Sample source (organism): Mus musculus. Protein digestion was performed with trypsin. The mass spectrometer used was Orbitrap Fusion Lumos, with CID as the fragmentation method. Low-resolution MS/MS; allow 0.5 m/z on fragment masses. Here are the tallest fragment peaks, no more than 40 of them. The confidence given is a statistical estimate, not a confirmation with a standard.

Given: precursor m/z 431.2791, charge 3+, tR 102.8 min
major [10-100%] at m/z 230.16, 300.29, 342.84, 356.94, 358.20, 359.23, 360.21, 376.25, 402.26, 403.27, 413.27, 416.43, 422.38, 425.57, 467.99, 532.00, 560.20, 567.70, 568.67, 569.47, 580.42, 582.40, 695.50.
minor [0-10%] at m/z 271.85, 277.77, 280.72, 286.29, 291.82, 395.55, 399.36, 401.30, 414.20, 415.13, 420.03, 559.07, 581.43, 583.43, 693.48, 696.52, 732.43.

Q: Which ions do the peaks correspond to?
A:
  300.29 b3++
  356.94 b4++
  358.20 a1+ or y1-H2O+
  359.23 y1-NH3+
  376.25 y1+
  425.57 p-H2O+++
  580.42 y3+
  582.40 b3-NH3+
  583.43 b3-NH3+ 13C
  693.48 y4+

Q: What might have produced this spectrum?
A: [+229.1629]-RVNLFGK[+229.1629]
Certainty: 0.85

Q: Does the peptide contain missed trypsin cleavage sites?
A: Cleavage did not occur after R1; the total is 1.

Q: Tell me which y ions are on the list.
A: y1, y3 and y4.